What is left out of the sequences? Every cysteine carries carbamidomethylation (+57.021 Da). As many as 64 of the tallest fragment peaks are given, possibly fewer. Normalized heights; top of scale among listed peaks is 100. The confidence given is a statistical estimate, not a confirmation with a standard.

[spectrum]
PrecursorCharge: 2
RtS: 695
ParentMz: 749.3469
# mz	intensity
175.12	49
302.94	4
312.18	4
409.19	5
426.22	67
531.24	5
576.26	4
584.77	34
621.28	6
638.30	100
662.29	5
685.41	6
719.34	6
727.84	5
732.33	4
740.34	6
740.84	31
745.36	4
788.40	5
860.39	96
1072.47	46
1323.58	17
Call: ITDCVRDPDNHR (confidence 99%)
Calculated monoisotopic mass: 1496.6790 Da
Precursor error: +0.1 ppm
Bonds covered: 6 of 11
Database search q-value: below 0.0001
Protein: Uncharacterized protein (FRAAL1649, Q0RQ72)
Residues: 20-31
Taxon: Frankia alni
Measured neutral mass: 1496.679 Da
Order taken from the database: I1-D3, C4-R6, P8-D9
Annotation: 175.12 [y1]; 312.18 [y2]; 426.22 [y3]; 638.30 [y5]; 584.77 [y9^2]; 745.36 [b6]; 860.39 [b7]; 1072.47 [b9]; 1323.58 [b11]; 662.29 [b11^2]; 409.19 [y3-NH3]; 621.28 [y5-NH3]; 740.34 [prec-H2O^2]; 740.84 [prec-NH3^2]; 531.24 [DCVR internal]

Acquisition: Taxon: Frankia alni ACN14a. Recorded for this sample: strain: ACN14a. Enzyme used for proteolysis: trypsin. Source instrument: Q Exactive.